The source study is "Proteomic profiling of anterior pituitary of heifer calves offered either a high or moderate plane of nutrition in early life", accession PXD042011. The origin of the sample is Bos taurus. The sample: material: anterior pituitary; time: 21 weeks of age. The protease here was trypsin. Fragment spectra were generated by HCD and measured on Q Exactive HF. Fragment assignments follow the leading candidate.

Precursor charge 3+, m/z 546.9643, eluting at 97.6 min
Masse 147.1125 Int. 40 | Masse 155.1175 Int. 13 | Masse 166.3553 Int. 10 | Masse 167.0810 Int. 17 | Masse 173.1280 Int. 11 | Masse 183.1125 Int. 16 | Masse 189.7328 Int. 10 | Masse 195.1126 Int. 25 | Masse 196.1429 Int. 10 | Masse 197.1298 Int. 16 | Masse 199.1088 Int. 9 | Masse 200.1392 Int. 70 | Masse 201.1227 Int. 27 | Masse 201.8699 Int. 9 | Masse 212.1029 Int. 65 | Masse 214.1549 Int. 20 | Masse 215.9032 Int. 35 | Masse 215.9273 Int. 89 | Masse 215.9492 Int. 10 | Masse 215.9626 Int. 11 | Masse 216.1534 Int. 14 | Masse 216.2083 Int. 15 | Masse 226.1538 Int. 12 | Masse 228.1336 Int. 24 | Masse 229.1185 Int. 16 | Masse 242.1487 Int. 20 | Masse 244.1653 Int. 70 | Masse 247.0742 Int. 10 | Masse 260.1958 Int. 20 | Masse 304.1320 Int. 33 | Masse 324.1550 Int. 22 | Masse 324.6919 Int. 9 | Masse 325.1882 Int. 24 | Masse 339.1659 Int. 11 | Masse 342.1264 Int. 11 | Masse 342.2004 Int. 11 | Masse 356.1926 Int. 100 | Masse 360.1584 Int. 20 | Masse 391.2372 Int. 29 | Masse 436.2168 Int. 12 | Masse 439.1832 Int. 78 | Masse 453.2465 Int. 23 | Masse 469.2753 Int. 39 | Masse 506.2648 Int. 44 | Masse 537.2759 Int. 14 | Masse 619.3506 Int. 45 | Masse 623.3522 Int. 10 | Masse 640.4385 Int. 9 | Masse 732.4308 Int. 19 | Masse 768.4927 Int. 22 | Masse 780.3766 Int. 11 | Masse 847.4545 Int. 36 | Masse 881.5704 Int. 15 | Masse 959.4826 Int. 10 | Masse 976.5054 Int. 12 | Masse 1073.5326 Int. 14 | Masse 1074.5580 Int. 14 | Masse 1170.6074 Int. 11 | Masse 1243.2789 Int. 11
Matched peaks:
  147.1125 y1
  260.1958 y2
  391.2372 y3
  506.2648 y4
  619.3506 y5
  732.4308 y6
  847.4545 y7
  976.5054 y8
  537.2759 y9(2+)
  1170.6074 y10
  228.1336 b2
  356.1926 b3
  469.2753 b4
  959.4826 y8-17
  339.1659 b3-17
  200.1392 a2
  324.1550 int PPE
  342.1264 int PED
  342.2004 int DLI
  360.1584 int IDM
  439.1832 int PPED
ID: NLQIPPEDLIDMLK
Probability correct: 0.99
Formula: C73H123N17O23S
Precursor error: +0.7 ppm
Share of listed intensity explained: 46%
Backbone bonds with an ion: 12 of 13
Species: Bos taurus
Residues whose order the peaks leave open: N1-L2